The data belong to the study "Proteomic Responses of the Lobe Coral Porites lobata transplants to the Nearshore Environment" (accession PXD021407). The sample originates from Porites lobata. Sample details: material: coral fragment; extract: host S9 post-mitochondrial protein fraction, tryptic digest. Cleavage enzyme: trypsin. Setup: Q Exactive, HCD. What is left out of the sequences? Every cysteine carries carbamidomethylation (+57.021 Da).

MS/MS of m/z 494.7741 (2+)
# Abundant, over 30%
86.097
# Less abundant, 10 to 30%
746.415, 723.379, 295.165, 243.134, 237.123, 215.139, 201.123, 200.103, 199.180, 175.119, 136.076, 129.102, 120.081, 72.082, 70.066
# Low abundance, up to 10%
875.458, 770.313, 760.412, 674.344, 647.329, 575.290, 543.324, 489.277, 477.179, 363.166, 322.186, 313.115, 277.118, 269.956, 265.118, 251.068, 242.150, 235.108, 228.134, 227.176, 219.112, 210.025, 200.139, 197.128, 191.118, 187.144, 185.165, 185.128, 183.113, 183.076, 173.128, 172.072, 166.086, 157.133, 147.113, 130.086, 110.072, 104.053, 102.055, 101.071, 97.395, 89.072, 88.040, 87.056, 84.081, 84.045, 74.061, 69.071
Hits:
- IEGSINSLR | 50%
- none of these | 50%
Peak labels: imm E-H2O (84.045), imm L/I (86.097), imm N (87.056), imm E (102.055), y1 (175.119), a2 (215.139), b2 (243.134), y4 (489.277), y7 (746.415), y8 (875.458)